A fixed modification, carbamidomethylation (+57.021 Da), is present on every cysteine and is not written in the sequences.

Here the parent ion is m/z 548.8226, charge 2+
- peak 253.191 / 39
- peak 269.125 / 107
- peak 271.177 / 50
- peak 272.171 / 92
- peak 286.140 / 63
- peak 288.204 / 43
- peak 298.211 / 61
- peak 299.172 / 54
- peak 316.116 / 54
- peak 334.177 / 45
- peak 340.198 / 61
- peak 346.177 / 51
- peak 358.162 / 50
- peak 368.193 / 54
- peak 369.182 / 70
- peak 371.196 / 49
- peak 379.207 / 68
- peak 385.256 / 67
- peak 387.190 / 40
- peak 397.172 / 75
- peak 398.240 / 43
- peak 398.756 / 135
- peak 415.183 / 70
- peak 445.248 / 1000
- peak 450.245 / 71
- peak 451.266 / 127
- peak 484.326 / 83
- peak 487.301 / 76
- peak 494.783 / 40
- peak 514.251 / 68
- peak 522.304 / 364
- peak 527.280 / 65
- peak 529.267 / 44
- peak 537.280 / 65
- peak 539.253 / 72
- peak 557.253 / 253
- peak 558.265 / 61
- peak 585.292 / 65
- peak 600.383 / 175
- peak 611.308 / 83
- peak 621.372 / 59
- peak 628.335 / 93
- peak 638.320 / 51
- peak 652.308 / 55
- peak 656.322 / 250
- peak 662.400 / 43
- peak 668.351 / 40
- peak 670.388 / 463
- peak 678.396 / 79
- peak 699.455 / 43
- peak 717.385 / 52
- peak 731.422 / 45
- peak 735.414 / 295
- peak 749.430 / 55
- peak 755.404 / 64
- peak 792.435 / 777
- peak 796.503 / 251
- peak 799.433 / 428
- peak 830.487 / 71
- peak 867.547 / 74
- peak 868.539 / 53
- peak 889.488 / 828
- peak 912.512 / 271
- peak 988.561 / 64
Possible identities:
#1 ALLEGEVLPR, probability 99%
Calculated monoisotopic mass: 1095.6288 Da
Cleavages seen: 6 of 9
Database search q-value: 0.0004
Neutral mass: 1095.631 Da
Peak annotations:
- peak 253.191 / 39 (?)
- peak 269.125 / 107 (?)
- peak 271.177 / 50 (?)
- peak 272.171 / 92 (y2+)
- peak 286.140 / 63 (?)
- peak 288.204 / 43 (?)
- peak 298.211 / 61 (b3+)
- peak 299.172 / 54 (?)
- peak 316.116 / 54 (?)
- peak 334.177 / 45 (?)
- peak 340.198 / 61 (?)
- peak 346.177 / 51 (?)
- peak 358.162 / 50 (?)
- peak 368.193 / 54 (?)
- peak 369.182 / 70 (?)
- peak 371.196 / 49 (?)
- peak 379.207 / 68 (?)
- peak 385.256 / 67 (y3+)
- peak 387.190 / 40 (?)
- peak 397.172 / 75 (?)
- peak 398.240 / 43 (?)
- peak 398.756 / 135 (?)
- peak 415.183 / 70 (?)
- peak 445.248 / 1000 (?)
- peak 450.245 / 71 (?)
- peak 451.266 / 127 (?)
- peak 484.326 / 83 (y4+)
- peak 487.301 / 76 (?)
- peak 494.783 / 40 (?)
- peak 514.251 / 68 (?)
- peak 522.304 / 364 (?)
- peak 527.280 / 65 (?)
- peak 529.267 / 44 (?)
- peak 537.280 / 65 (?)
- peak 539.253 / 72 (?)
- peak 557.253 / 253 (?)
- peak 558.265 / 61 (?)
- peak 585.292 / 65 (?)
- peak 600.383 / 175 (?)
- peak 611.308 / 83 (?)
- peak 621.372 / 59 (?)
- peak 628.335 / 93 (?)
- peak 638.320 / 51 (?)
- peak 652.308 / 55 (?)
- peak 656.322 / 250 (?)
- peak 662.400 / 43 (?)
- peak 668.351 / 40 (?)
- peak 670.388 / 463 (y6+)
- peak 678.396 / 79 (?)
- peak 699.455 / 43 (?)
- peak 717.385 / 52 (?)
- peak 731.422 / 45 (?)
- peak 735.414 / 295 (?)
- peak 749.430 / 55 (?)
- peak 755.404 / 64 (?)
- peak 792.435 / 777 (?)
- peak 796.503 / 251 (?)
- peak 799.433 / 428 (y7+)
- peak 830.487 / 71 (?)
- peak 867.547 / 74 (?)
- peak 868.539 / 53 (?)
- peak 889.488 / 828 (?)
- peak 912.512 / 271 (y8+)
- peak 988.561 / 64 (?)
Likely interfering peptide: AAVEEGVVPGGGVAYIR (3+, m/z 548.63): 288.20: y2+, 451.27: y3+, 522.30: y4+, 557.25: b6+, 621.37: y5+, 656.32: b7+, 678.40: y6+, 735.41: y7+, 792.44: y8+, 889.49: y9+, 988.56: y10+

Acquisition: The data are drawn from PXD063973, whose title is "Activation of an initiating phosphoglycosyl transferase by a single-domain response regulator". Origin (species): Myxococcus xanthus DK 1622. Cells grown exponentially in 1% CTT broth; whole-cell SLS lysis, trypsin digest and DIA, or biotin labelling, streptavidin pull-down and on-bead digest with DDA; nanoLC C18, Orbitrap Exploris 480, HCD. The sample: strain: DK1622 background; material: cells. For digestion, trypsin was used. The instrument was Orbitrap Exploris 480, and the fragmentation method was HCD.